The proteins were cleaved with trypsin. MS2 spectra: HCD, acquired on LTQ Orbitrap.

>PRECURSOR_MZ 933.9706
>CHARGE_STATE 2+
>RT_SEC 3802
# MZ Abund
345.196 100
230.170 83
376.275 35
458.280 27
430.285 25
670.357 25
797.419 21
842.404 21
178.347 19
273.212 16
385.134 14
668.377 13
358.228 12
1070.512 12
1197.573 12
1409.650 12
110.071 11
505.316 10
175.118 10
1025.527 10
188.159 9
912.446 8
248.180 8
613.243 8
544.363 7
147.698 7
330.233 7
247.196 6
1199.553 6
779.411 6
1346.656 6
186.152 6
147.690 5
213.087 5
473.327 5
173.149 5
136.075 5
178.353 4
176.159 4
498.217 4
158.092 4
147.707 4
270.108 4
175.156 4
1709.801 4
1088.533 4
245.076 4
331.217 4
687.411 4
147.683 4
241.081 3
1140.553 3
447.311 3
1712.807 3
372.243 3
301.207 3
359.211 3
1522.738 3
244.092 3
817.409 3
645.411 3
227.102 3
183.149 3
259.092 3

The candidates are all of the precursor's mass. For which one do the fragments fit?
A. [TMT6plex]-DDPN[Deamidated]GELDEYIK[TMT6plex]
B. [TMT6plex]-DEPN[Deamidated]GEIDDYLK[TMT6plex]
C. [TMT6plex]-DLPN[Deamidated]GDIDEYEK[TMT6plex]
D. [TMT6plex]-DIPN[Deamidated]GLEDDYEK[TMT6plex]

C = [TMT6plex]-DLPN[Deamidated]GDIDEYEK[TMT6plex]. The b and y ions that match come to 3 for A, 3 for B, 16 for C and 11 for D.

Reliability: 0.98
Annotated peaks:
376.275 y1 +K[TMT6plex]
505.316 y2 +E
668.377 y3 +Y
797.419 y4 +E
912.446 y5 +D
1025.527 y6 +I
1140.553 y7 +D
1197.573 y8 +G
1409.650 y10 +PN[Deamidated]
1522.738 y11 +L
345.196 b1 +[TMT6plex]-D
458.280 b2 +L
670.357 b4 +PN[Deamidated]
842.404 b6 +GD
1070.512 b8 +ID
1199.553 b9 +E
779.411 y4-H2O
430.285 a2
213.087 int. PN[Deamidated]
245.076 int. DE
270.108 int. PN[Deamidated]G
385.134 int. PN[Deamidated]GD
498.217 int. PN[Deamidated]GDI
613.243 int. PN[Deamidated]GDID
136.075 imm(Y)
230.170 cleaved tag